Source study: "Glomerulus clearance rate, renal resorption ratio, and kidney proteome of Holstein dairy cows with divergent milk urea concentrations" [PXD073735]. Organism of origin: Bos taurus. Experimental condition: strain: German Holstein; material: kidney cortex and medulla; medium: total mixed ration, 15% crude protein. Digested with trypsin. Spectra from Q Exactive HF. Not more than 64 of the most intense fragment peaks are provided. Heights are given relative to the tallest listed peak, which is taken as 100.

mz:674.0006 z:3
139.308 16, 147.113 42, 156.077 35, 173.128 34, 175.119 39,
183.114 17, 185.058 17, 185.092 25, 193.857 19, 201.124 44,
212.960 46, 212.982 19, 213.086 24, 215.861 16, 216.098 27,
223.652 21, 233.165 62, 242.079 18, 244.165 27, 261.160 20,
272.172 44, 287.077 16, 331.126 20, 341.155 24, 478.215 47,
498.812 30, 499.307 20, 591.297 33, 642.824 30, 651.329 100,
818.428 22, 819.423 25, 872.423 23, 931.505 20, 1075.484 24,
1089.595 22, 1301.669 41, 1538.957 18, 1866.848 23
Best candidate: LFQDSGAPDGTLNIIHGQH - 99%
Calculated mass: 2018.9810 Da; Error: -0.5 ppm; Bond coverage: 9 of 18; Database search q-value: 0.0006; Organism: Bos taurus; Observed mass: 2018.980 Da; Order not fixed by the main ion series: L1-F2, Q3-A7, P8-D9, G10-T11, N13-I14, G17-Q18
Peak identities: 156.077 -> y1, 341.155 -> y3, 478.215 -> y4, 591.297 -> y5, 818.428 -> y7, 931.505 -> y8, 1089.595 -> y10, 1301.669 -> y12, 651.329 -> y12^2, 261.160 -> b2, 642.824 -> y12-NH3^2, 233.165 -> a2, 216.098 -> int. SGA, 331.126 -> int. QDS